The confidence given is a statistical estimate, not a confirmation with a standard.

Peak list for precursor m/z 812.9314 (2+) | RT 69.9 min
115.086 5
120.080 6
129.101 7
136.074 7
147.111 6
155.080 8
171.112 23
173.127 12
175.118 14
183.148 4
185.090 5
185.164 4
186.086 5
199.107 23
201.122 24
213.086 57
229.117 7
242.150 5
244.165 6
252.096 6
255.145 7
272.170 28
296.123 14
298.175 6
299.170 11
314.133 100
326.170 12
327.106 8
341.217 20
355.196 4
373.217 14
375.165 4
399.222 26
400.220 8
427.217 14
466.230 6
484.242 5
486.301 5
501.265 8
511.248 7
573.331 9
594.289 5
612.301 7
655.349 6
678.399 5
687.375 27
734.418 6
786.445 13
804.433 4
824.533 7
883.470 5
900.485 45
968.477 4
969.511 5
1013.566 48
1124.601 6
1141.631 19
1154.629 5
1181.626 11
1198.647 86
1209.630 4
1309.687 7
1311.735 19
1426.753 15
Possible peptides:
1. TPDIGQLNVNSLTPR (0.99)
Modified residues: none
Elemental formula: C69H117N21O24
Error: -6.0 ppm
Intensity explained: 81%
From protein: ATP-dependent protease ATPase subunit HslU (hslU, A0A0K2G716)
Position in protein: 5-19
Species: Nitrospira moscoviensis
Order not shown by the fragments: T1-P2
Assigned peaks:
a2: 171.112
internal-SL-CO: 173.127
y1: 175.118
internal-PD-CO: 185.090
internal-GQ: 186.086
b2: 199.107
internal-SL: 201.122
internal-PD: 213.086
internal-DI: 229.117
internal-QL: 242.150
y2-NH3: 255.145
y2: 272.170
b3-H2O: 296.123
internal-IGQ: 299.170
b3: 314.133
internal-PDI: 326.170
y3: 373.217
a4: 399.222
b4: 427.217
b5-H2O: 466.230
b5: 484.242
y4: 486.301
internal-PDIGQ: 511.248
y5: 573.331
b6-H2O: 594.289
b6: 612.301
y6: 687.375
y7: 786.445
y8: 900.485
y9: 1013.566
y10-NH3: 1124.601
y10: 1141.631
y11-NH3: 1181.626
y11: 1198.647
y12: 1311.735
y13: 1426.753

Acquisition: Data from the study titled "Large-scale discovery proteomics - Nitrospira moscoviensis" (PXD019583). Sample species: Nitrospira moscoviensis. The sample: run type: fraction series; strain: M-1; genome: NZ_CP011801.1; material: cells; medium: NOB mineral salts medium with nitrite; setting: membrane bioreactor, steady state; extract: soluble protein fraction, high pH reversed-phase fractionated; fraction: high pH fraction 6. Protease: trypsin. These spectra were measured on Q Exactive.